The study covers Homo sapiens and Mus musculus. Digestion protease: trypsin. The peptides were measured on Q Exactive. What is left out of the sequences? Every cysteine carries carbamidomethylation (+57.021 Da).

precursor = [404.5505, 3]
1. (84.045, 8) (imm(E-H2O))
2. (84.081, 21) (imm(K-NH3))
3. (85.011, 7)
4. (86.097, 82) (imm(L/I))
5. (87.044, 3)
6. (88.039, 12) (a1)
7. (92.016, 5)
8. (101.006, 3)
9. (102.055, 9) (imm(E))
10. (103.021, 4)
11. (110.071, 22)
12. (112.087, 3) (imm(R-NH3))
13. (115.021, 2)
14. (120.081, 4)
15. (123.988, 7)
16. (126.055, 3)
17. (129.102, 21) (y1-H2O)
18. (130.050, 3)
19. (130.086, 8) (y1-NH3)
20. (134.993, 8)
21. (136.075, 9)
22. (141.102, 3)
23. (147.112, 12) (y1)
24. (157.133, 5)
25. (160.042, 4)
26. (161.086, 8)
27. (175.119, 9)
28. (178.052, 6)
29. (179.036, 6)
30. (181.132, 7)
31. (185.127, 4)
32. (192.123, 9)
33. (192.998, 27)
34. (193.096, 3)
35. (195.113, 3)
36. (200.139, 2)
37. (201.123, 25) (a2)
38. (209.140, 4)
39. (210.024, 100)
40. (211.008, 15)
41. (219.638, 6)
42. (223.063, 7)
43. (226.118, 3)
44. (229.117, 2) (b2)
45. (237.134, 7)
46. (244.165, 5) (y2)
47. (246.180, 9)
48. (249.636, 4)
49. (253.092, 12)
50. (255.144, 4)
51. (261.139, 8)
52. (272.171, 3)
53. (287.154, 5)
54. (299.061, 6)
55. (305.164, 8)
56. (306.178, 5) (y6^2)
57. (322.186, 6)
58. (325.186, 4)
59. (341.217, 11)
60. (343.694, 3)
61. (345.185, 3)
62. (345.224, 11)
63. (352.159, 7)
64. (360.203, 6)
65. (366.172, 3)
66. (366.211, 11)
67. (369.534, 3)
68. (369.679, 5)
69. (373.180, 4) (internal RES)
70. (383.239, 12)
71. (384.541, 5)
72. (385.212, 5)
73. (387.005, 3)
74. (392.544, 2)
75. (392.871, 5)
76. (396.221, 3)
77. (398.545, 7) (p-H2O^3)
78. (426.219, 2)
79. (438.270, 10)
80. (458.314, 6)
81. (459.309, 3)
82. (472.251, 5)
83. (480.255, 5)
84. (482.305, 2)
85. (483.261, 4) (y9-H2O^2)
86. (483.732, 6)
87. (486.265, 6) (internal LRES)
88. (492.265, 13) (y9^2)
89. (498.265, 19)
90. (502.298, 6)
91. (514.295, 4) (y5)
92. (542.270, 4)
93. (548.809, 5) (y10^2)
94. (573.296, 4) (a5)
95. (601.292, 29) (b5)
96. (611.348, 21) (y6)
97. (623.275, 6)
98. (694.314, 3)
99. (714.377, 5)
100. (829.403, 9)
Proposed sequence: DLRESPAQAPK (prob. 0.99)
Modifications: none | Elemental formula: C51H86N16O18 | Monoisotopic mass: 1210.6306 Da | Precursor mass error: -0.8 ppm | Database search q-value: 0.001 | Precursor neutral mass: 1210.630 Da